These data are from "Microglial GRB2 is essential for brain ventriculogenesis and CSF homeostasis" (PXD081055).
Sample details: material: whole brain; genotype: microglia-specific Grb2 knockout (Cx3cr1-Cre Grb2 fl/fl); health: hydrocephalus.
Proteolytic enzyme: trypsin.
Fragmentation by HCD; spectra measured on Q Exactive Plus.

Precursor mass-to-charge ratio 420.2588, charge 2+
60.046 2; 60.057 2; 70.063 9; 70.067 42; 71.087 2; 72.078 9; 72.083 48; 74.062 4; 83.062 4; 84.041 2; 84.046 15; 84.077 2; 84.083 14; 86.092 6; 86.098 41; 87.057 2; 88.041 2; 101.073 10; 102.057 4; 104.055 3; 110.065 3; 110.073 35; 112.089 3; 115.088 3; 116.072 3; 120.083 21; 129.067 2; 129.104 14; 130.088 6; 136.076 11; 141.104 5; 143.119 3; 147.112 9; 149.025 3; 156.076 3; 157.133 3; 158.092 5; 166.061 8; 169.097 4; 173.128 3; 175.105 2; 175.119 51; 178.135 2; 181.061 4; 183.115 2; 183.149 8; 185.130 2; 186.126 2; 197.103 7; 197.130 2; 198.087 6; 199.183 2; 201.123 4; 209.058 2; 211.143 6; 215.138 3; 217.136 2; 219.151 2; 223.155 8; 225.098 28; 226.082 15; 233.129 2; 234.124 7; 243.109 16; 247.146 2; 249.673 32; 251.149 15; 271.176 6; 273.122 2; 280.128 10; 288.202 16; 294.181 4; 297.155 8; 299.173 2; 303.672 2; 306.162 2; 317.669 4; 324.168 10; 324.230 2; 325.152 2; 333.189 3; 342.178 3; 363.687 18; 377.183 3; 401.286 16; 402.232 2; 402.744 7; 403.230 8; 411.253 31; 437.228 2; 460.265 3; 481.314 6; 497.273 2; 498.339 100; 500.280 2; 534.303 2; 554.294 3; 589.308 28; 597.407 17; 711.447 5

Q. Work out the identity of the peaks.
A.
mz,ion
175.12,y1
288.20,y2
401.29,y3
498.34,y4
249.67,y4^2+
597.41,y5
711.45,y6
243.11,b2
342.18,b3
158.09,y1-NH3
271.18,y2-NH3
481.31,y4-NH3
225.10,b2-H2O
226.08,b2-NH3
324.17,b3-H2O
325.15,b3-NH3
534.30,b5-H2O
101.07,a1
411.25,parent-H2O^2+
183.15,internal PI-CO
197.13,internal VP
211.14,internal PI
324.23,internal PII
70.07,immonium P
72.08,immonium V
86.10,immonium L/I

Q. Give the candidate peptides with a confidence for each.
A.
- QNVPIIR: confident

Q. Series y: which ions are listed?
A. y1, y2, y3, y4, y5 and y6.

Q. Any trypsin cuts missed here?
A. None were missed.